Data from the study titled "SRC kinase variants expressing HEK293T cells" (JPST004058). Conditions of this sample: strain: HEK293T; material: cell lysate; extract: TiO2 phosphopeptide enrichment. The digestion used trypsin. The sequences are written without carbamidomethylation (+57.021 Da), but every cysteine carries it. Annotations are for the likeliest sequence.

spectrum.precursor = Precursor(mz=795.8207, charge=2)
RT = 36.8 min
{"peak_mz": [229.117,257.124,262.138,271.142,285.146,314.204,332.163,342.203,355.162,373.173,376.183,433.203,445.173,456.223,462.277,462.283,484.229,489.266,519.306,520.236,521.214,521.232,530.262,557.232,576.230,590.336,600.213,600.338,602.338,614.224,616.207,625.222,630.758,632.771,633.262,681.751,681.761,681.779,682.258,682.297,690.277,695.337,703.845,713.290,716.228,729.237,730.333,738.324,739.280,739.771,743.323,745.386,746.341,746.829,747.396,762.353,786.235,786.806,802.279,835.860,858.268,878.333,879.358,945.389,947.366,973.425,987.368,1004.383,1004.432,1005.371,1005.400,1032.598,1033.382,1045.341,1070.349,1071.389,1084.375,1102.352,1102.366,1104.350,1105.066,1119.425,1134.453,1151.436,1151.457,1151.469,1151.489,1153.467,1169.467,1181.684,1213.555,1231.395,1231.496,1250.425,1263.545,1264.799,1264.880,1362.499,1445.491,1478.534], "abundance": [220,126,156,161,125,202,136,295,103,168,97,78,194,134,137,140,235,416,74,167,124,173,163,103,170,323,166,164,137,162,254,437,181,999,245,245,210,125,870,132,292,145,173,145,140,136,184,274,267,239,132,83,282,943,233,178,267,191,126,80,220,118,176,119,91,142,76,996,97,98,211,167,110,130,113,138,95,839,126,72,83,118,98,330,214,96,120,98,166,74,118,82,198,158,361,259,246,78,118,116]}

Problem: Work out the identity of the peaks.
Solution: y2 262.138, y7 878.333, y8 1045.341, y9 1102.352, y10++ 625.222, y11 1362.499, y11++ 681.761, y12++ 739.280, b2 229.117, b3 342.203, b4 489.266, b6 713.290, b9 1071.389, y3-H2O 373.173, y8-H3PO4 947.366, y9-H3PO4 1004.383, y10-H3PO4 1151.457, y10-H2O 1231.395, y10-H3PO4++ 576.230, y10-H2O++ 616.207, y11-H3PO4++ 632.771, y12-H3PO4++ 690.277, b7-H3PO4 730.333, b9-H3PO4 973.425, b11-H3PO4 1231.496, a3 314.204, precursor-H3PO4++ 746.829, precursor-H2O++ 786.806, int(DLF) 376.183, int(DLFG) 433.203

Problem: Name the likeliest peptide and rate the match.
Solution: IDLFGS[Phospho]DNEEEDK
Match probability: 99%
Other contenders: none found

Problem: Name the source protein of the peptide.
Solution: Elongation factor 1-delta (EEF1D, P29692), residues 157 to 169.

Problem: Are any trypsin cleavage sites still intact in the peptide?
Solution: No missed cleavages.

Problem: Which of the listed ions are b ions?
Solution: b2, b3, b4, b6 and b9.

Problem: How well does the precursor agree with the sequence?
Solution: The calculated m/z is 795.8140, so the error is +8.4 ppm.